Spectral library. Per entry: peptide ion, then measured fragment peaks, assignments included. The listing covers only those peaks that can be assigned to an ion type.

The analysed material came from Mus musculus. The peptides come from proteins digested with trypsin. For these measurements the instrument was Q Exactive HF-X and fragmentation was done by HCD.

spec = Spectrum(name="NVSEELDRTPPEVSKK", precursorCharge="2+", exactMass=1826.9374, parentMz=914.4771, mz=[129.102, 130.086, 147.113, 186.124, 214.119, 216.134, 275.208, 301.151, 324.155, 346.125, 362.240, 412.182, 423.225, 430.191, 461.309, 521.305, 559.236, 571.273, 638.352, 687.403, 699.883, 784.457, 787.338, 807.919, 808.420, 905.966, 1016.502, 1041.607, 1044.493, 1156.624, 1367.643, 1466.718, 1536.719, 1537.726, 1553.744, 1614.819, 1681.835], intensity=[99, 14, 32, 67, 40, 59, 34, 7, 10, 5, 55, 7, 6, 7, 38, 6, 11, 5, 22, 8, 11, 49, 16, 18, 23, 100, 14, 35, 60, 9, 54, 52, 6, 7, 31, 16, 14], label=["y(1)-H2O", "y(1)-NH3", "y(1)", "a(2)", "b(2)", "internal SK", "y(2)", "b(3)", "internal PPE", "internal SEE", "y(3)", "b(4)-H2O", "internal PPEV", "b(4)", "y(4)", "y(9)++", "b(5)", "b(10)++", "internal PPEVSK", "y(6)", "y(12)++", "y(7)", "b(7)", "y(14)++", "y(14)++ iso1", "prec-NH3++", "a(9)", "y(9)", "b(9)", "y(10)", "b(12)", "b(13)", "b(14)-NH3", "b(14)-NH3 iso1", "b(14)", "y(14)", "b(15)"])
Est. probability: 0.99

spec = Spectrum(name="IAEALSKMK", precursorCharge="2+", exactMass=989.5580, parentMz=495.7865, mz=[84.045, 84.081, 86.097, 129.102, 157.134, 185.129, 314.172, 385.210, 394.721, 430.242, 677.401, 806.445, 877.478], intensity=[16, 25, 100, 48, 27, 25, 4, 3, 6, 12, 7, 11, 9], label=["imm(E-H2O)", "imm(K-NH3)", "imm(L/I)", "y(1)-H2O", "a(2)", "b(2)", "b(3)", "b(4)", "y(7)-H2O++", "y(8)-H2O++", "y(6)", "y(7)", "y(8)"])
Est. probability: 0.95

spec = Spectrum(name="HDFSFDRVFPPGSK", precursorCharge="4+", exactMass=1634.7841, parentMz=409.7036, mz=[120.081, 129.102, 130.086, 147.113, 234.145, 242.113, 253.093, 291.166, 370.208, 382.150, 388.218, 453.198, 502.733, 576.265, 1004.453], intensity=[100, 41, 19, 28, 18, 11, 30, 29, 6, 8, 54, 51, 32, 25, 3], label=["imm(F)", "y(1)-H2O", "y(1)-NH3", "y(1)", "y(2)", "internal PGS", "b(2)", "y(3)", "y(4)-H2O", "b(3)-H2O", "y(4)", "b(7)++", "b(8)++", "b(9)++", "b(8)"])
Est. probability: 0.99

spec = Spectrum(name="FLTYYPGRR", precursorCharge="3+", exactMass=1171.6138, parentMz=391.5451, mz=[86.097, 120.081, 136.076, 175.119, 233.165, 324.683, 456.738, 468.268, 485.295, 513.280, 631.332, 648.362], intensity=[100, 58, 57, 14, 17, 5, 22, 5, 6, 7, 2, 2], label=["imm(L/I)", "imm(F)", "imm(Y)", "y(1)", "a(2)", "y(5)++", "y(7)++", "y(4)-NH3", "y(4)", "y(8)++", "y(5)-NH3", "y(5)"])
Est. probability: 0.99